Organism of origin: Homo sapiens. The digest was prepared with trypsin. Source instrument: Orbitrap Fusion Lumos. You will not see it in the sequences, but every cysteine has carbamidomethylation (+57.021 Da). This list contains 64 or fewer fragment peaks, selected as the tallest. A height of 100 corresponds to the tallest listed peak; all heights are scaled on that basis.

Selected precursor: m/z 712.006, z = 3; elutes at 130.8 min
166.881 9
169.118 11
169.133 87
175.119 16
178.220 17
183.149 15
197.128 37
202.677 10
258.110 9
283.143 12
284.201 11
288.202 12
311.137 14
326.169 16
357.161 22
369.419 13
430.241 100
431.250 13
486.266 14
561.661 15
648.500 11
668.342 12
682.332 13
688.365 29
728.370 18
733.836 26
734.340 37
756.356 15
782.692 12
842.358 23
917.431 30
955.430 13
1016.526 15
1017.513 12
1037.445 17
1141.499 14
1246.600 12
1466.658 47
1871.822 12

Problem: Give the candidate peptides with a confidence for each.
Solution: PVCTPLPVEGELCHDPASR (confidence 0.99)

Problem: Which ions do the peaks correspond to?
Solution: y1 (175.119), y4 (430.241), y6 (682.332), y7 (842.358), y8 (955.430), y10 (1141.499), y13 (1466.658), y13(2+) (733.836), b2 (197.128), b3 (357.161), b6 (668.342), a2 (169.133), int(PVE) (326.169), y13(2+) 13C (734.340)

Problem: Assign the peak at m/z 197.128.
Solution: m/z 197.128 corresponds to b2, i.e. the first 2 residues (PV), charge 1+.

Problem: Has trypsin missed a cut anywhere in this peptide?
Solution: The peptide contains none.

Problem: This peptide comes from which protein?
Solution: Dickkopf-related protein 3 (DKK3, Q9UBP4), residues 229 to 247.